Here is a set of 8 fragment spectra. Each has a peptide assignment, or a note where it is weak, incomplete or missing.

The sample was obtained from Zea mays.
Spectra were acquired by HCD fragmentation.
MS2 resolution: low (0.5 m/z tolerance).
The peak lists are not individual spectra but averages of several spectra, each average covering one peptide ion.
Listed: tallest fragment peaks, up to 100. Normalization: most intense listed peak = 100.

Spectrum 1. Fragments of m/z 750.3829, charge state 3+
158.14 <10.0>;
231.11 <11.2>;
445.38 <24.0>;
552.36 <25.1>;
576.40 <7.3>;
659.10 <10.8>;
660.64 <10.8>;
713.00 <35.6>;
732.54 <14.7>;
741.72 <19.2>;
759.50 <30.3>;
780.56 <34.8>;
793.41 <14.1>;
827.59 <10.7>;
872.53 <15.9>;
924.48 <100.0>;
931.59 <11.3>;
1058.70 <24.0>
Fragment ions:
ion	m/z
y(4)	445.38
b(5)	552.36
y(12)²⁺	660.64
y(19)³⁺	713.00
y(7)	759.50
b(14)-H2O²⁺	780.56
b(7)	793.41
y(8)	872.53
y(10)	1058.70
Assignment: ITEAHIQHNM(ox)EGLSVQNALK (prob. 90%)

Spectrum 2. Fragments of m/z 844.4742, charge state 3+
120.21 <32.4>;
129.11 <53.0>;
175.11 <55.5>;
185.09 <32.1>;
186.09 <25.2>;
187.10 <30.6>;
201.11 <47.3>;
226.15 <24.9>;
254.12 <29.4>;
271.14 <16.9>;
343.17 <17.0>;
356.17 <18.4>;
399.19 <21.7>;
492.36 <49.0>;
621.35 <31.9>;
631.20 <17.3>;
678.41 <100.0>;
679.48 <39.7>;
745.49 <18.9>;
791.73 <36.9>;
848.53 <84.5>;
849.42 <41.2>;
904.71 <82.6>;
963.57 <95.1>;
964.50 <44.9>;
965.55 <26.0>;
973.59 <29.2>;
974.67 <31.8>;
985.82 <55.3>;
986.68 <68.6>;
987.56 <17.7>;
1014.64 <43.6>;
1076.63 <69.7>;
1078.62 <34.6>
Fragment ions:
ion	m/z
immonium F	120.21
y(1)	175.11
y(4)	492.36
y(5)	621.35
y(6)	678.41
y(6) isotope	679.48
y(8)	848.53
y(8) isotope	849.42
y(9)	963.57
y(9) isotope	964.50
b(10)	1014.64
y(10)	1076.63
Assignment: KTVLGLDVTSIAGSLLDGIGEFLGR (prob. 90%)

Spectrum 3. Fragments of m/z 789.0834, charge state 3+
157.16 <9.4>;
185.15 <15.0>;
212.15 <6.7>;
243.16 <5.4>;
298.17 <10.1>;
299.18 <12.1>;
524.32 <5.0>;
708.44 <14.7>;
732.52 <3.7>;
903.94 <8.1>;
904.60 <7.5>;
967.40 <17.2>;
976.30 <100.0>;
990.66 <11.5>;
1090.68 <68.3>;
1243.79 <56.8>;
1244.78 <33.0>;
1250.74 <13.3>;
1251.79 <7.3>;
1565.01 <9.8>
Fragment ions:
ion	m/z
b(3)-NH3	185.15
b(4)-H2O	298.17
b(4)-NH3	299.18
y(18)²⁺	903.94
b(11)-H2O or y(20)-H2O²⁺	967.40
y(20)²⁺	976.30
y(10)	990.66
y(13)	1243.79
y(13) isotope	1244.78
y(16)	1565.01
Assignment: GSGNVGSELPSHPGVVTGSILTATK (prob. 60%)

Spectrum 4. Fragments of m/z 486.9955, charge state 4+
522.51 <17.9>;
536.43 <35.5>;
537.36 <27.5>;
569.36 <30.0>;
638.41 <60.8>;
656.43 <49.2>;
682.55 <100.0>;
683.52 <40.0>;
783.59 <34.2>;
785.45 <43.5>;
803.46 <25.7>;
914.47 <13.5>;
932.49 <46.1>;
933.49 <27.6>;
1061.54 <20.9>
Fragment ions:
ion	m/z
b(8)-H2O²⁺	522.51
b(4)	569.36
b(5)-H2O	638.41
b(5)	656.43
y(6)	682.55
y(6) isotope	683.52
y(7)	783.59
b(6)-H2O	785.45
b(6)	803.46
b(7)-H2O	914.47
b(7)	932.49
b(7) isotope	933.49
b(8)	1061.54
Assignment: FHHFSFEETTATLHLK (prob. 90%)

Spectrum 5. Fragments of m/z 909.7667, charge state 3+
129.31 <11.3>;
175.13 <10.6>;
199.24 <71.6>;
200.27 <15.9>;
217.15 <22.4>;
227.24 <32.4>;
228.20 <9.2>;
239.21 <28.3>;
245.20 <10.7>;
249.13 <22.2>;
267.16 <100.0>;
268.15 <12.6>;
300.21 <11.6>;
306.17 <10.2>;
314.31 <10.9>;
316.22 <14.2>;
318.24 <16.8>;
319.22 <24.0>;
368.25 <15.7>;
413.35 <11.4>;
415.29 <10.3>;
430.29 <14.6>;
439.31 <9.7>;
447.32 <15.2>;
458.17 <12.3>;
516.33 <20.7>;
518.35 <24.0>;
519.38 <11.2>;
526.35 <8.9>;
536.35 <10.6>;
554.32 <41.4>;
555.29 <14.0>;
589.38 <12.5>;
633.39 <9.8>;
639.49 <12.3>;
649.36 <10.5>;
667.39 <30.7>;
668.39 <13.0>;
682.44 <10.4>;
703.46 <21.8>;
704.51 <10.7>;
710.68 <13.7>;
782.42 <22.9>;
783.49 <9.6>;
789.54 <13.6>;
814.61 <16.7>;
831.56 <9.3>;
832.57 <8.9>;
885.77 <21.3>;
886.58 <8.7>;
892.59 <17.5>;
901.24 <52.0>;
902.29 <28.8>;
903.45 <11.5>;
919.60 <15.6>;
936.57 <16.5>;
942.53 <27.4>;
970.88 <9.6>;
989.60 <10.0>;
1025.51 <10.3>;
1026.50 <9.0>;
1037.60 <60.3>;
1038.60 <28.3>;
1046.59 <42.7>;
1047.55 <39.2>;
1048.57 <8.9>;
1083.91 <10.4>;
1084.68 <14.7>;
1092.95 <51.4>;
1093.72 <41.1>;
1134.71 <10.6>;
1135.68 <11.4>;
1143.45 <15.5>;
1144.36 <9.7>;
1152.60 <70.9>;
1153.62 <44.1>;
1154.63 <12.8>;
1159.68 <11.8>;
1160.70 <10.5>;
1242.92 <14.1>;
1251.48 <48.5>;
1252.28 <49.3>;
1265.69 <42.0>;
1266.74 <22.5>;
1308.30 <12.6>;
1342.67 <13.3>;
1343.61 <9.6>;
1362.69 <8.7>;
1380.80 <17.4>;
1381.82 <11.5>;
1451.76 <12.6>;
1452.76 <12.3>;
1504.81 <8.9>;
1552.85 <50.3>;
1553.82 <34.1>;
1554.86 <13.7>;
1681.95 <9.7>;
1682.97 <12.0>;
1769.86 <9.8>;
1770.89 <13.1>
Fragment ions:
ion	m/z
a(2)	199.24
b(2)	227.24
y(2)-NH3	245.20
b(3)	314.31
y(3)	319.22
a(4)	415.29
y(4)-NH3 or b(8)²⁺	430.29
y(4)	447.32
a(5)	516.33
y(5)	518.35
y(5) isotope	519.38
b(5)-H2O	526.35
y(6)	589.38
y(7)	703.46
y(7) isotope	704.51
y(8) or a(8)	831.56
y(17)²⁺	885.77
y(10)	989.60
y(11)	1046.59
y(21)²⁺	1092.95
y(12)	1159.68
y(12) isotope	1160.70
y(24)²⁺	1251.48
b(15)	1681.95
b(15) isotope	1682.97
y(17)	1769.86
y(17) isotope	1770.89
Assignment: ILSETPFAVHEDNDIGSAQNAAQGDK (prob. 99%)

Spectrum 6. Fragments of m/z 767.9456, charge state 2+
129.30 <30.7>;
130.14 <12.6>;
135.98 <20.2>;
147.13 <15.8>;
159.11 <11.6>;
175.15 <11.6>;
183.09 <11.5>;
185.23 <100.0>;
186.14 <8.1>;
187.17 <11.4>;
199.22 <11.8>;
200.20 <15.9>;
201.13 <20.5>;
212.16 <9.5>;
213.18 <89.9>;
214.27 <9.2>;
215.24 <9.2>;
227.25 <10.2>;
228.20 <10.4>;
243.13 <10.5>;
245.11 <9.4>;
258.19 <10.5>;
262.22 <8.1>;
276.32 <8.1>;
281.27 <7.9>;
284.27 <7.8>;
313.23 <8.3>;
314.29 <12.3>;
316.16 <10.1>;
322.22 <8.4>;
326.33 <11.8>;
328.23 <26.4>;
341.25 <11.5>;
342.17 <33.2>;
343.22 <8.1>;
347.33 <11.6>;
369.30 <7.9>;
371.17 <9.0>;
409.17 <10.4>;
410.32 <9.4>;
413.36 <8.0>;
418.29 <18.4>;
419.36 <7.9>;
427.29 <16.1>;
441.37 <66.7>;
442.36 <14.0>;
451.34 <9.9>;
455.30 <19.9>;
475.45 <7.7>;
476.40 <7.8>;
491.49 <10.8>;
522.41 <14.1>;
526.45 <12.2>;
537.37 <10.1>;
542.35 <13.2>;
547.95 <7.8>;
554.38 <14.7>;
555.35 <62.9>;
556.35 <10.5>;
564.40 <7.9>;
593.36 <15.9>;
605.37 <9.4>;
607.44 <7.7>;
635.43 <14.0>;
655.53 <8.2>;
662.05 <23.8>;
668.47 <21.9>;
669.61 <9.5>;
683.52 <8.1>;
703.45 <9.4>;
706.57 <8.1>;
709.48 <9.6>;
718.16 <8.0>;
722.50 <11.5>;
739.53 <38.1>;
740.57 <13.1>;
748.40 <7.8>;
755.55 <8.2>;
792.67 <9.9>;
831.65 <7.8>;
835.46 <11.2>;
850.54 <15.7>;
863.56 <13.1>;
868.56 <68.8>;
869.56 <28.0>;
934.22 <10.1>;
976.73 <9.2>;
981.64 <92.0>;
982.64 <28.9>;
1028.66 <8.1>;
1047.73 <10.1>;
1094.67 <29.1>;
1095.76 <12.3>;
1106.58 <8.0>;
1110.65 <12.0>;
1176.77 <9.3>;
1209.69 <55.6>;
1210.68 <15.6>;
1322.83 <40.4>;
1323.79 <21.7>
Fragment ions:
ion	m/z
y(1)-H2O	129.30
y(1)	147.13
a(2)	185.23
b(2)	213.18
y(2)-H2O	258.19
y(2)	276.32
b(3)	326.33
y(3)	347.33
a(4)	413.36
y(4)	418.29
b(4)	441.37
b(4) isotope	442.36
y(9)²⁺	491.49
a(5)	526.45
y(5)-H2O	537.37
y(10)²⁺	547.95
b(5)	554.38
y(5)	555.35
y(5) isotope	556.35
y(11)²⁺	605.37
y(12)²⁺	662.05
y(6)	668.47
y(6) isotope	669.61
y(7)-NH3	722.50
y(7)	739.53
y(7) isotope	740.57
y(8)	868.56
y(8) isotope	869.56
y(9)	981.64
y(9) isotope	982.64
y(10)	1094.67
y(10) isotope	1095.76
y(11)	1209.69
y(11) isotope	1210.68
y(12)	1322.83
y(12) isotope	1323.79
Assignment: IVLDIIEAIHAAEK (prob. 99%)

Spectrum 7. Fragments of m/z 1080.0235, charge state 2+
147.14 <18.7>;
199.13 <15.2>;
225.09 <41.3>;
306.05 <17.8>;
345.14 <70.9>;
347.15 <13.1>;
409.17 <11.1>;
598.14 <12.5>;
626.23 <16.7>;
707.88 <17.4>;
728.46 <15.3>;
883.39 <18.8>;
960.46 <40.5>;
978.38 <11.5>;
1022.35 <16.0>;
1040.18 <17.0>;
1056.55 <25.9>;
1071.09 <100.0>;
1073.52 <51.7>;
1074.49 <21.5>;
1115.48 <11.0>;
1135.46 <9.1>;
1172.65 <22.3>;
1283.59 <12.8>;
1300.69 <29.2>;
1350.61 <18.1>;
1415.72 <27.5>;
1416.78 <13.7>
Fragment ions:
ion	m/z
b(2)	225.09
y(3)	345.14
y(9)	960.46
y(10)-NH3	1056.55
precursor-H2O²⁺	1071.09
y(10)	1073.52
y(10) isotope	1074.49
y(11)	1172.65
y(12)-NH3	1283.59
y(12)	1300.69
y(13)	1415.72
y(13) isotope	1416.78
Assignment: HSESGM(ox)VDQVLLTTNADGLR (prob. 90%)

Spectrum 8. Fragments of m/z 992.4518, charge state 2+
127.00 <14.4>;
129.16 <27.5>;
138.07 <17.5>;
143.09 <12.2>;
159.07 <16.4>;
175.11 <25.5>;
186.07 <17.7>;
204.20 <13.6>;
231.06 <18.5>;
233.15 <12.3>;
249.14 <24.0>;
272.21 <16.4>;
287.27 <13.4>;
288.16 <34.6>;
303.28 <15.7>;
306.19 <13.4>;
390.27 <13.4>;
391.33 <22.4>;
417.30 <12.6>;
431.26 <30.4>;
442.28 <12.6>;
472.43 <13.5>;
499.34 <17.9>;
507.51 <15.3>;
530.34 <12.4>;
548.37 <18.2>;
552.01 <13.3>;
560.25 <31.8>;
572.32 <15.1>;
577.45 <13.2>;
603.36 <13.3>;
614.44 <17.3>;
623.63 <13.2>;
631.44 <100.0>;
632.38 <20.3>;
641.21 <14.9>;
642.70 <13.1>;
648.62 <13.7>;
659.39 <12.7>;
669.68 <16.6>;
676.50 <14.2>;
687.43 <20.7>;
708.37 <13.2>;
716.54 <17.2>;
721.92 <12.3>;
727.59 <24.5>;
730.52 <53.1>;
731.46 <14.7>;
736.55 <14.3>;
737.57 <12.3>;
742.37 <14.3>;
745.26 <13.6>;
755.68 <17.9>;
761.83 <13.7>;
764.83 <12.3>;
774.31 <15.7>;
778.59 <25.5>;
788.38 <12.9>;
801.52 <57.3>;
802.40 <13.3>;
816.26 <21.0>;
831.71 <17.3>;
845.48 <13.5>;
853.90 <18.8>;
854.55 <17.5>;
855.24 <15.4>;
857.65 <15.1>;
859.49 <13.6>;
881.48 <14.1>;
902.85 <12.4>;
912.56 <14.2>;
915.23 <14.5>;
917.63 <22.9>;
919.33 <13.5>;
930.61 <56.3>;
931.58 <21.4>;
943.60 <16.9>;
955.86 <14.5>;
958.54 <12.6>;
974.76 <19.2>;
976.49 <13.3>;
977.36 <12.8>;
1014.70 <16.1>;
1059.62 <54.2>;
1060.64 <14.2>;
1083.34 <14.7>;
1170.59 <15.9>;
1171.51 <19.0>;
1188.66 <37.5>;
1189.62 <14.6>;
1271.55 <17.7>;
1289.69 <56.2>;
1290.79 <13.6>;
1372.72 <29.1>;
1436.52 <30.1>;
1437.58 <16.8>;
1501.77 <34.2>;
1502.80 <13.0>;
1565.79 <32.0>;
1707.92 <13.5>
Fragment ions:
ion	m/z
y(1)	175.11
b(2)	249.14
b(3)-H2O	288.16
y(2)	303.28
b(3)	306.19
a(4)	391.33
y(3)	431.26
b(5)-H2O	530.34
b(5)	548.37
y(4)	560.25
y(5)	631.44
y(5) isotope	632.38
y(6)	730.52
y(6) isotope	731.46
y(7)	801.52
y(7) isotope	802.40
y(8)-H2O	912.56
y(8)	930.61
y(8) isotope	931.58
y(9)	1059.62
y(9) isotope	1060.64
y(10)-H2O	1170.59
y(10)	1188.66
y(10) isotope	1189.62
y(11)	1289.69
y(11) isotope	1290.79
y(13)	1565.79
Assignment: FTGIEM(ox)TEEEAVAEQQR (prob. 99%)